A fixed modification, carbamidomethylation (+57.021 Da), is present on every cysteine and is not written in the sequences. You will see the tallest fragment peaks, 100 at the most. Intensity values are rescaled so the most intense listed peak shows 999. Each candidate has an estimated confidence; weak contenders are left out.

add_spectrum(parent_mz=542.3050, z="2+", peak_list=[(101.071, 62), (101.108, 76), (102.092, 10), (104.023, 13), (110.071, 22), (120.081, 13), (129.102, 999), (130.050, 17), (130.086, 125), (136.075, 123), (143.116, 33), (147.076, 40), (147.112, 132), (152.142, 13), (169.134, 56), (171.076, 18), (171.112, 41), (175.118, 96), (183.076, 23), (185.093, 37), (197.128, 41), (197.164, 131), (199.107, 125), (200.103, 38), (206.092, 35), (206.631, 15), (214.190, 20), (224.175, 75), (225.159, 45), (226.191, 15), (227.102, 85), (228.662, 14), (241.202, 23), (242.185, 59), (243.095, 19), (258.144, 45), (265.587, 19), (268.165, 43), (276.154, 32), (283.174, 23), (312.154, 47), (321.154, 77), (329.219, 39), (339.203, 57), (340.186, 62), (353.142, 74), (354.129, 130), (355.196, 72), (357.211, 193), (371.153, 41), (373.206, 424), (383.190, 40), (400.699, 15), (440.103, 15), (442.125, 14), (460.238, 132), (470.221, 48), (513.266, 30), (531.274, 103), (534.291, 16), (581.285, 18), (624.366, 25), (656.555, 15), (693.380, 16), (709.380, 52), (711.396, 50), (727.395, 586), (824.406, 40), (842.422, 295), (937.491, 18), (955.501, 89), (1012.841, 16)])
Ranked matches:
1. KIDPVASPEK	high
PTMs: none | Calculated mass: 1082.5972 Da | Error: -1.6 ppm | Explained intensity: 78% | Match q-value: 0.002 | Residues whose order the peaks leave open: P4-V5
Interpreted peaks: 147.112 y1 +K, 276.154 y2 +E, 373.206 y3 +P, 460.238 y4 +S, 531.274 y5 +A, 727.395 y7 +PV, 842.422 y8 +D, 955.501 y9 +I, 242.185 b2 +KI, 357.211 b3 +D, 624.366 b6 +PVA, 711.396 b7 +S, 937.491 b9 +PE, 129.102 y1-H2O, 130.086 y1-NH3, 258.144 y2-H2O, 355.196 y3-H2O, 513.266 y5-H2O, 709.380 y7-H2O, 824.406 y8-H2O, 224.175 b2-H2O, 225.159 b2-NH3, 339.203 b3-H2O, 340.186 b3-NH3, 268.165 b5-H2O++, 101.108 a1, 214.190 a2, 329.219 a3, 143.116 int(VA-CO), 169.134 int(PV-CO), 171.112 int(VA), 185.093 int(SP), 197.128 int(PV), 199.107 int(PE-CO), 227.102 int(PE), 312.154 int(DPV), 383.190 int(DPVA), 581.285 int(PVASPE)

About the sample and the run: Peptides were generated by digestion with trypsin. The instrument was Q Exactive. Peaks come from MaxQuant's processed lists, in which most multiply charged fragments are given as 1+.